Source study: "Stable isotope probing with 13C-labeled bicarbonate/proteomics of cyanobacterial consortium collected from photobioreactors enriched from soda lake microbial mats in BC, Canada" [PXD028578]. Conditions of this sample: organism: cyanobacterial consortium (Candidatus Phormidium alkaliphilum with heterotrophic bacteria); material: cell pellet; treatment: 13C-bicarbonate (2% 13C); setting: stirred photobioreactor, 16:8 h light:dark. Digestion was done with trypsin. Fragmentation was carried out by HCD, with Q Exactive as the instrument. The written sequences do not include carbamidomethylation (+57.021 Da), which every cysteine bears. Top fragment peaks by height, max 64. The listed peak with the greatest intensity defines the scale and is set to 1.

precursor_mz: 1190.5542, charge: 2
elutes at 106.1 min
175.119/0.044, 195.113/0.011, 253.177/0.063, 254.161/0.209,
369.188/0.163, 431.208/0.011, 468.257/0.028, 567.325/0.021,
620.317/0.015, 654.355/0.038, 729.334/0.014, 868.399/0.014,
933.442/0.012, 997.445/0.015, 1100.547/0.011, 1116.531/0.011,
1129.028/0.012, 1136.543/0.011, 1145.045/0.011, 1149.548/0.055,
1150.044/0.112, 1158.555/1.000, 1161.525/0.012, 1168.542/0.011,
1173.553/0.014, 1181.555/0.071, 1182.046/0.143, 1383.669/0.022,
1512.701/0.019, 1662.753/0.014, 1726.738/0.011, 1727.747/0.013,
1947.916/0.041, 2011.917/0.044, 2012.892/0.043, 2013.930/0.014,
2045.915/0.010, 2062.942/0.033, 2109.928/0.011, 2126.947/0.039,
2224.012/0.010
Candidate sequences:
* RPDVVSPGGNAFGEEM[+15.9949]TATCLR - probable, 90%
Mods: oxidation on M16
Chemical formula: C98H158N30O35S2
Error: -0.4 ppm
Bonds covered: 10 of 21
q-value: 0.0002
Measured neutral mass: 2379.094 Da
Order not shown by the fragments: P7-E14, M16-T17, A18-L21
Peak labels: y1 (175.119) | b2 (254.161) | b3 (369.188) | y3-NH3 (431.208) | b4 (468.257) | b5 (567.325) | y5 (620.317) | b6 (654.355) | y7 (868.399) | y8-CH4SO (933.442) | y8 (997.445) | prec-CH4SO 2+ (1158.555) | prec-H2O 2+ (1181.555) | prec-NH3 2+ (1182.046) | b14 (1383.669) | b15 (1512.701) | y16-CH4SO (1662.753) | y16 (1726.738) | y16 iso1 (1727.747) | y19-CH4SO (1947.916) | y19 (2011.917) | y20-CH4SO (2062.942) | y20-NH3 (2109.928) | y20 (2126.947) | y21 (2224.012)